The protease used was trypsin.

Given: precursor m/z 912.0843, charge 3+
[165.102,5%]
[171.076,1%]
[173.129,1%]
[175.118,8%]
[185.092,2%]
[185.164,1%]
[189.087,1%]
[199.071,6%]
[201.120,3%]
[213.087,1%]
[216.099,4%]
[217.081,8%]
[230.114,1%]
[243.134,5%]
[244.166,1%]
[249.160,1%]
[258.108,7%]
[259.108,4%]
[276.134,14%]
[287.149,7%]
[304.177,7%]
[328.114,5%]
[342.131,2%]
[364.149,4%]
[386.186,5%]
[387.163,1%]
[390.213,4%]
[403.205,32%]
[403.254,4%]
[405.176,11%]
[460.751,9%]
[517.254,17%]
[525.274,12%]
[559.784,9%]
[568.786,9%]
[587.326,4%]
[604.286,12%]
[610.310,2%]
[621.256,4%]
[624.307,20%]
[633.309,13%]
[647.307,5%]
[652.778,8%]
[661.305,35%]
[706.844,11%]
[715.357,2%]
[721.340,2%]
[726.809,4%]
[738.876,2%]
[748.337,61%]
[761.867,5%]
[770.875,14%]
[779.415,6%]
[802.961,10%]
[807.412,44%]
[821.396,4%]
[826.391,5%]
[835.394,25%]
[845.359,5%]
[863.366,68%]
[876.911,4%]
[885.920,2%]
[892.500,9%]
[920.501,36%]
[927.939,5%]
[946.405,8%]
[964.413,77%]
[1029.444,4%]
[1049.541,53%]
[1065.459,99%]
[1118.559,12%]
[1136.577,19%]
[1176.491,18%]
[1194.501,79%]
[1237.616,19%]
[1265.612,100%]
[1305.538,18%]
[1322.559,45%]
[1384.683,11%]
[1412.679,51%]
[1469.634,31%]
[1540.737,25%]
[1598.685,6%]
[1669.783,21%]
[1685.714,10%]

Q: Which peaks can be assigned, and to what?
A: 175.118 (y1 +R), 403.205 (y3 +PM), 517.254 (y4 +N), 604.286 (y5 +S), 661.305 (y6 +G), 748.337 (y7 +S), 863.366 (y8 +D), 964.413 (y9 +T), 1065.459 (y10 +T), 1194.501 (y11 +E), 1322.559 (y12 +Q), 1469.634 (y13 +F), 1598.685 (y14 +E), 1685.714 (y15 +S), 304.177 (b2 +FR), 587.326 (b5 +VPS), 807.412 (b7 +GY), 920.501 (b8 +L), 460.751 (b8++), 1049.541 (b9 +E), 525.274 (b9++), 1136.577 (b10 +S), 568.786 (b10++), 1265.612 (b11 +E), 633.309 (b11++), 1412.679 (b12 +F), 706.844 (b12++), 1540.737 (b13 +Q), 770.875 (b13++), 1669.783 (b14 +E), 835.394 (b14++), 885.920 (b15++ +T), 386.186 (y3-NH3), 845.359 (y8-H2O), 946.405 (y9-H2O), 1176.491 (y11-H2O), 1305.538 (y12-NH3), 652.778 (y12-H2O++), 726.809 (y13-NH3++), 287.149 (b2-NH3), 1118.559 (b10-H2O), 559.784 (b10-H2O++), 624.307 (b11-H2O++), 761.867 (b13-H2O++), 826.391 (b14-H2O++), 876.911 (b15-H2O++), 927.939 (b16-NH3++), 779.415 (a7), 892.500 (a8), 1237.616 (a11), 1384.683 (a12), 185.092 (internal PS), 189.087 (internal ES-CO), 199.071 (internal ES-H2O), 217.081 (internal ES), 230.114 (internal QE-CO), 243.134 (internal LE), 258.108 (internal QE), 276.134 (internal FQ), 364.149 (internal SEF), 387.163 (internal EFQ-H2O), 405.176 (internal EFQ)

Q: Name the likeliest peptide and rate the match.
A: FRVPSGYLESEFQETTDSGSNPMR, 0.99

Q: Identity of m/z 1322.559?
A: The identity of the m/z 1322.559 peak is y12: the last 12 residues (QETTDSGSNPMR), charge 1+.